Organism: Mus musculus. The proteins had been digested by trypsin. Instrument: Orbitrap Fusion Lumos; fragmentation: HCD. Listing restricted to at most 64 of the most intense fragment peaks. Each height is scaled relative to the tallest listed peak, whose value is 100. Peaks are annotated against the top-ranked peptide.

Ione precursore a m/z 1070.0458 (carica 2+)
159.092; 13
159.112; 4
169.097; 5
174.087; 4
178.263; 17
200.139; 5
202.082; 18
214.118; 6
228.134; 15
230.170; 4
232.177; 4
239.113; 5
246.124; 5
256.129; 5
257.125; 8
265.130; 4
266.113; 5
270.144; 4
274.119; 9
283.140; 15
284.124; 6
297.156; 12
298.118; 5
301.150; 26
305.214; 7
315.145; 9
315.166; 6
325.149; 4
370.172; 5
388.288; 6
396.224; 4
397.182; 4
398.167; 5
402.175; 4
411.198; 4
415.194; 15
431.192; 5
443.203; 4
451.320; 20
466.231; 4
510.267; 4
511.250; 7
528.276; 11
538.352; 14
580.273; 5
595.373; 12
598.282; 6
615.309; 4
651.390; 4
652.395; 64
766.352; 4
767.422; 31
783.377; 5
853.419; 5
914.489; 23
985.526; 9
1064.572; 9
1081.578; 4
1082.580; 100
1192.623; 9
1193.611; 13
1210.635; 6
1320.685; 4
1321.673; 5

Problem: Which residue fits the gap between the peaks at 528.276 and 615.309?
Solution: Gap 87.033: serine (S), residue mass 87.032.

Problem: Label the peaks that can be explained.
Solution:
451.320  y1
538.352  y2
595.373  y3
652.395  y4
767.422  y5
914.489  y6
985.526  y7
1082.580  y8
1210.635  y9
202.082  b2
301.150  b3
415.194  b4
528.276  b5
615.309  b6
1064.572  y8-H2O
1192.623  y9-H2O
1193.611  y9-NH3
1320.685  y10-H2O
1321.673  y10-NH3
283.140  b3-H2O
284.124  b3-NH3
397.182  b4-H2O
398.167  b4-NH3
510.267  b5-H2O
511.250  b5-NH3
598.282  b6-NH3
783.377  b7-H2O
174.087  a2
169.097  internal PA
200.139  internal NL-CO
214.118  internal VN
228.134  internal NL
246.124  internal SW-CO
257.125  internal QQ
274.119  internal SW
297.156  internal QPA
315.145  internal WQ
315.166  internal NLS
402.175  internal SWQ
431.192  internal PAFD
443.203  internal WQQ
159.092  immonium W
305.214  tag ion

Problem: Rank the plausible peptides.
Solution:
- NSVNLSWQQPAFDGGSK(tmtpro) (high, 99%)